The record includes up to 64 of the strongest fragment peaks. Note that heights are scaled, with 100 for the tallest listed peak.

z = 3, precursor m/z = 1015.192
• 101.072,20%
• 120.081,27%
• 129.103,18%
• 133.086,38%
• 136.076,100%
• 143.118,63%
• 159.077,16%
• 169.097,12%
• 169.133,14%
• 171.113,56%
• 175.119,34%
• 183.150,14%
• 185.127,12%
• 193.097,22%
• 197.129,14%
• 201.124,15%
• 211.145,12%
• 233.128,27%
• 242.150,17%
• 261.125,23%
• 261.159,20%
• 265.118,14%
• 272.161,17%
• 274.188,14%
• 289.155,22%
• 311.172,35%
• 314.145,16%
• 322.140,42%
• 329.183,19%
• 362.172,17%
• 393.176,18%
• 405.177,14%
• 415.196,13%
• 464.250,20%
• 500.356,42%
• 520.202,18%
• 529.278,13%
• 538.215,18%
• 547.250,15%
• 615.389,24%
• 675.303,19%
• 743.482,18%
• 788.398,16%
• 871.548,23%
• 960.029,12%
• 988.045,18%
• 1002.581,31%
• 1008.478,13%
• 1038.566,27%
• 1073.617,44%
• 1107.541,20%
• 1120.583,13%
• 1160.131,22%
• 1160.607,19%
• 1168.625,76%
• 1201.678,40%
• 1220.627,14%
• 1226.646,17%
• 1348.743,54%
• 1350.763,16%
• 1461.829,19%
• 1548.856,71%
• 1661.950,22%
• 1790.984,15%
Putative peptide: AVTGYTDPYTGQQISLFQAMQKDLIVR - 99%
Mods: none | Molecular formula: C136H215N35O42S | Monoisotopic mass: 3042.5485 Da | Backbone bonds with an ion: 19 of 26 | Taxon: Homo sapiens
Ions assigned:
Imm-Q: 101.072
Imm-F: 120.081
Imm-Y: 136.076
a2: 143.118
internal TG: 159.077
b2: 171.113
y1: 175.119
internal VT: 201.124
internal PY-CO: 233.128
internal QI: 242.150
internal PY: 261.125
internal LF: 261.159
internal YT: 265.118
b3: 272.161
y2: 274.188
b4-H2O: 311.172
internal GQQ: 314.145
internal TGY: 322.140
b4: 329.183
internal PYT: 362.172
internal TGQQ: 415.196
y4: 500.356
internal PYTGQ: 547.250
y5: 615.389
y6: 743.482
y7: 871.548
y17²⁺: 988.045
y8: 1002.581
y18²⁺: 1038.566
y9: 1073.617
y20-NH3²⁺: 1160.131
y20²⁺: 1168.625
y10: 1201.678
y11: 1348.743
y12: 1461.829
y13: 1548.856
y14: 1661.950

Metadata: organism=Homo sapiens. Recorded for this sample: material: breast tumour tissue (FFPE) spiked with super-SILAC mix. The peptides result from digestion with trypsin. The data were collected using HCD fragmentation.